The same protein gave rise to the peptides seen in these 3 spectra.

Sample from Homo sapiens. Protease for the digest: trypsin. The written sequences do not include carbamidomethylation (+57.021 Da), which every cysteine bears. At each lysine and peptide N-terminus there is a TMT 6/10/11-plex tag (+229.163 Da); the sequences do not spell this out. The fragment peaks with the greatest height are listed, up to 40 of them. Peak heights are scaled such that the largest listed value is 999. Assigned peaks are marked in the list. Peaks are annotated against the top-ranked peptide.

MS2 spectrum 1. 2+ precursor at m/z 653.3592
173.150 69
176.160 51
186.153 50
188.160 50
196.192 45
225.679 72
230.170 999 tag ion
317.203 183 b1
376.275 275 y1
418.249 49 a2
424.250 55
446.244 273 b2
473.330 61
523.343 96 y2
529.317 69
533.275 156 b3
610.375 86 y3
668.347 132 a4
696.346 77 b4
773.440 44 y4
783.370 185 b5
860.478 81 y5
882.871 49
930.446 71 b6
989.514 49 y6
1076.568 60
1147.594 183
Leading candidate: SESYSFK - 99%

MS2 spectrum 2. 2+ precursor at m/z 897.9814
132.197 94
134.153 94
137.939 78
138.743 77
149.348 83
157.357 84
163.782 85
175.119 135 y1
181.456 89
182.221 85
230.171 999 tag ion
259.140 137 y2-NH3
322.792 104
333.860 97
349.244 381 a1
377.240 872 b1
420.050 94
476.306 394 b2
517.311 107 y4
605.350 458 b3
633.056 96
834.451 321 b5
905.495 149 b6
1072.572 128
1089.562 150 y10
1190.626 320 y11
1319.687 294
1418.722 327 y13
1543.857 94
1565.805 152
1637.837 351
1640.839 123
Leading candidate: FVETQASQGTLQTR - 99%

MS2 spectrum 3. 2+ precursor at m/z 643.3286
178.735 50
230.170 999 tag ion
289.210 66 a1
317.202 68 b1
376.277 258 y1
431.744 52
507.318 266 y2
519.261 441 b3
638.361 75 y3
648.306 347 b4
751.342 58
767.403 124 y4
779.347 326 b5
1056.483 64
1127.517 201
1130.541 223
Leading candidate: SSDEMMK - 99%

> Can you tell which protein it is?
DNA-dependent protein kinase catalytic subunit (PRKDC, P78527).